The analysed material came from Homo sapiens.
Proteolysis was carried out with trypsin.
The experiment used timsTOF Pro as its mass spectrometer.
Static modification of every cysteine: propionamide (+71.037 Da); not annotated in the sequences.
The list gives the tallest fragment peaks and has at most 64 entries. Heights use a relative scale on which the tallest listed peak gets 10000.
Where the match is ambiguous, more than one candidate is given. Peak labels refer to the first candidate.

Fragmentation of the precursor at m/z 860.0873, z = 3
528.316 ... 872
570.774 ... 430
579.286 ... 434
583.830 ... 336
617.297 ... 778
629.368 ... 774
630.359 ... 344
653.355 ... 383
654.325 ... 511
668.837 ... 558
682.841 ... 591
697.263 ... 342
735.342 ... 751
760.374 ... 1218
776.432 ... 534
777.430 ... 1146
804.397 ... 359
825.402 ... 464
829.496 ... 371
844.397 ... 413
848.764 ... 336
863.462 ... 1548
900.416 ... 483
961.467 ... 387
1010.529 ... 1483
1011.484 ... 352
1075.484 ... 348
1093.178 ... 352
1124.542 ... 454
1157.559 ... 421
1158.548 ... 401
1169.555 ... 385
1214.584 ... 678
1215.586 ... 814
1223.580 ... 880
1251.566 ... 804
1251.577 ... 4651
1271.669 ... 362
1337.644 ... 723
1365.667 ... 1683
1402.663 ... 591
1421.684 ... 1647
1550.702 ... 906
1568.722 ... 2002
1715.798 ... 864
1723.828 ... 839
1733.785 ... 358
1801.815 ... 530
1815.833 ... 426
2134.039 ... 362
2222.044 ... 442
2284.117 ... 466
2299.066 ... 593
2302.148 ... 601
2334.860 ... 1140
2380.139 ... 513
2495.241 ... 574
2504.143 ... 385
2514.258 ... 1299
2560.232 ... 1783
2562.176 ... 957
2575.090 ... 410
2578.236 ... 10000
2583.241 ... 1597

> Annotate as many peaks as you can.
528.316 -> y5+ | 570.774 -> y10-NH3++ | 579.286 -> y10++ | 617.297 -> b11-H2O++ | 629.368 -> y6+ | 682.841 -> b12++ | 776.432 -> y7+ | 863.462 -> y8+ | 961.467 -> y17++ | 1010.529 -> y9+ | 1157.559 -> y10+ | 1214.584 -> y11+ | 1215.586 -> y11+ 13C | 1223.580 -> a11+ | 1251.577 -> b11+ | 1421.684 -> b13+ | 1550.702 -> b14-H2O+ | 1568.722 -> b14+ | 1715.798 -> b15+ | 2222.044 -> y19+ | 2380.139 -> y21+ | 2578.236 -> parent+

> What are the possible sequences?
TPGTWNHITDQIGM(+15.99)FSFTGLNPK (99%)

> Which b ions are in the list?
b11, b12, b13, b14 and b15.

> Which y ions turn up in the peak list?
y5, y6, y7, y8, y9, y10, y11, y17, y19 and y21.

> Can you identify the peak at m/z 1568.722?
The ion b14+ gives the peak at m/z 1568.722; it corresponds to the first 14 residues (TPGTWNHITDQIGM), charge 1+.

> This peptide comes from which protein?
Aspartate aminotransferase, cytoplasmic (GOT1, P17174), residues 347 to 369.